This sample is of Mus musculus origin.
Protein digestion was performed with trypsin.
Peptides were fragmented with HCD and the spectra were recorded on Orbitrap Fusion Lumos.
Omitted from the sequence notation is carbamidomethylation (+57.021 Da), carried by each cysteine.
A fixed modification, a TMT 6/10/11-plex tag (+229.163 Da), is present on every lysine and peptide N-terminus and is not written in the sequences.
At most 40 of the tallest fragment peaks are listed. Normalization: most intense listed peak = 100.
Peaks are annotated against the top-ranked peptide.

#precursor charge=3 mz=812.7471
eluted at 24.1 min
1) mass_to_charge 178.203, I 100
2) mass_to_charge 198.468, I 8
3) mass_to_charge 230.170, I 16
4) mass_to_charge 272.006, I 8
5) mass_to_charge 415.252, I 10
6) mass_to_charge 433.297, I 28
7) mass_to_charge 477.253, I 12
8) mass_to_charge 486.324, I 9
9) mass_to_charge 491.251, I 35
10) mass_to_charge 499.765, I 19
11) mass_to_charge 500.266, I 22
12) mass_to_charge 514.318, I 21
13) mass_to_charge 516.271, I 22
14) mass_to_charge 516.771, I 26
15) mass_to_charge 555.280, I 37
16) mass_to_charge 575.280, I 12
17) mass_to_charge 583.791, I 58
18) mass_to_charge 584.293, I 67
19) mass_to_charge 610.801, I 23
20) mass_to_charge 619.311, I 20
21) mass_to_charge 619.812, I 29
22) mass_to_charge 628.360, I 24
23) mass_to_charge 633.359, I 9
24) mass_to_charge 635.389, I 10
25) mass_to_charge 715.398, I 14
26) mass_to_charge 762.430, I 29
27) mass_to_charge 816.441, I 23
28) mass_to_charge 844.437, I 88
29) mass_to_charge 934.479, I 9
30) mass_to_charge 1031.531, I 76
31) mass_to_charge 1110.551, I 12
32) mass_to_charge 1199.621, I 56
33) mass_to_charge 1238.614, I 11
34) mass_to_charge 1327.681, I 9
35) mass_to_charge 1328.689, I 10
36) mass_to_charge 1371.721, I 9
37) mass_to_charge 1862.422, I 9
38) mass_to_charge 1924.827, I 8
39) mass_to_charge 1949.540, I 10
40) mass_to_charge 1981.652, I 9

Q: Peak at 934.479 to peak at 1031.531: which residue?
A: Gap of 97.052 observed, consistent with residue mass 97.053 for proline (P).

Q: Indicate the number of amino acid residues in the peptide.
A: Peptide length = 21 residues.

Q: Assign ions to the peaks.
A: 433.297 is y2 +GK, 762.430 is y5 +SNQ, 934.479 is y7 +GD, 1031.531 is y8 +P, 516.271 is y8 2+, 1199.621 is y10 +PA, 1327.681 is y12 +GA, 415.252 is b3 +GAG, 514.318 is b4 +V, 628.360 is b5 +N, 715.398 is b6 +S, 844.437 is b7 +E, 491.251 is b8 2+ +H, 555.280 is b9 2+ +Q, 583.791 is b10 2+ +G, 619.311 is b11 2+ +A, 575.280 is b10-NH3 2+, 610.801 is b11-NH3 2+, 486.324 is a4, 816.441 is a7, 230.170 is tag ion, 516.771 is y8 2+ 13C, 584.293 is b10 2+ 13C, 619.812 is b11 2+ 13C, 1328.689 is y12 13C

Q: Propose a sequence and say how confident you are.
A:
  GAGVNSEHQGAPAPGDSNQGK (99%)

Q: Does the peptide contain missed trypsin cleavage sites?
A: There are none.